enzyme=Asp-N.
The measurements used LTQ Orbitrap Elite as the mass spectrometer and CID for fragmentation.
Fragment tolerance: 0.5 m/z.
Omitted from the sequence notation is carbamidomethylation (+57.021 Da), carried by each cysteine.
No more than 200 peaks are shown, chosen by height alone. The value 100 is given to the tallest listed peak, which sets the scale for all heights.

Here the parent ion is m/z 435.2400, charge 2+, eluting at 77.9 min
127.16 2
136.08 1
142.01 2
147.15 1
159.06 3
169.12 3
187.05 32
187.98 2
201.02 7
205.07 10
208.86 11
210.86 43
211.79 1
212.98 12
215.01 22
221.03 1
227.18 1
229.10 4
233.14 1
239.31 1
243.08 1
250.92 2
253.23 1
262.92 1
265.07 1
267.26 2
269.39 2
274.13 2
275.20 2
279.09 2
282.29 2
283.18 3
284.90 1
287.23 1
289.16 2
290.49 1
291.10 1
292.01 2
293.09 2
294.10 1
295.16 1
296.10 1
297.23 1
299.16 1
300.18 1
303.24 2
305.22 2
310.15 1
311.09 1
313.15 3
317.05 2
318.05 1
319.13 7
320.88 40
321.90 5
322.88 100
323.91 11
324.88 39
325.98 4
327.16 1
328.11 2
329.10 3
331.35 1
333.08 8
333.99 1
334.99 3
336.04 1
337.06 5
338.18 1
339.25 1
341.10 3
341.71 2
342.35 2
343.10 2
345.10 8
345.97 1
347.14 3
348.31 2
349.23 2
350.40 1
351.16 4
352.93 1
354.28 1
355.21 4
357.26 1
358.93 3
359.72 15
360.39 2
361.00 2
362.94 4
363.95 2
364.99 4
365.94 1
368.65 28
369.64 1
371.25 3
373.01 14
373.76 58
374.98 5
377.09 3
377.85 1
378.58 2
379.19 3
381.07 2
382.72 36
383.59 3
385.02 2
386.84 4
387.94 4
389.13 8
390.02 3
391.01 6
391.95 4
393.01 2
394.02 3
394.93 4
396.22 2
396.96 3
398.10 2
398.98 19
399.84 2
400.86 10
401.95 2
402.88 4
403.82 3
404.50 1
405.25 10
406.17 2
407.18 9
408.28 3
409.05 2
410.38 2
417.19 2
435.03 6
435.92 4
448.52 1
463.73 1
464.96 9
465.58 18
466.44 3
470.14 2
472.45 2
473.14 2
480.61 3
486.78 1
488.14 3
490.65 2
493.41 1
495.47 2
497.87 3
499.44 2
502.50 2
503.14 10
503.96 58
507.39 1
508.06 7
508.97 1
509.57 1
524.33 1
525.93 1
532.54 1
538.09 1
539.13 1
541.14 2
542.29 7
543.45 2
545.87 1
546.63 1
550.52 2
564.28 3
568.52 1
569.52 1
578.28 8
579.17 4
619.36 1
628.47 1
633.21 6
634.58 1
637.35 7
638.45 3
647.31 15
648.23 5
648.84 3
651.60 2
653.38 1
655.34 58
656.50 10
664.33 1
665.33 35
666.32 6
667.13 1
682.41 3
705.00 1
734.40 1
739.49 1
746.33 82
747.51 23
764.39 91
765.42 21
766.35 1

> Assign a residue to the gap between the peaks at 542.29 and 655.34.
Taking the difference yields 113.05, in agreement with leucine or isoleucine (L/I), residue mass 113.08.

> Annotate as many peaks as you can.
- 187.05: a2+
- 205.07: y2+
- 215.01: b2+
- 274.13: y3-H2O+
- 328.11: b3+
- 368.65: y7-H2O++
- 382.72: b7++
- 405.25: y4+
- 406.17: y4+ isotope
- 542.29: y5+
- 543.45: y5+ isotope
- 578.28: b5+
- 579.17: b5+ isotope
- 647.31: b6-H2O+
- 648.23: b6-H2O+ isotope
- 655.34: y6+
- 656.50: y6+ isotope
- 665.33: b6+
- 666.32: b6+ isotope
- 764.39: b7+
- 765.42: b7+ isotope

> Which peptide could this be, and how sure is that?
DVLHISVS, probability 0.99

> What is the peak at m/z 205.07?
The peak at m/z 205.07 is y2+: the last 2 residues (VS), charge 1+.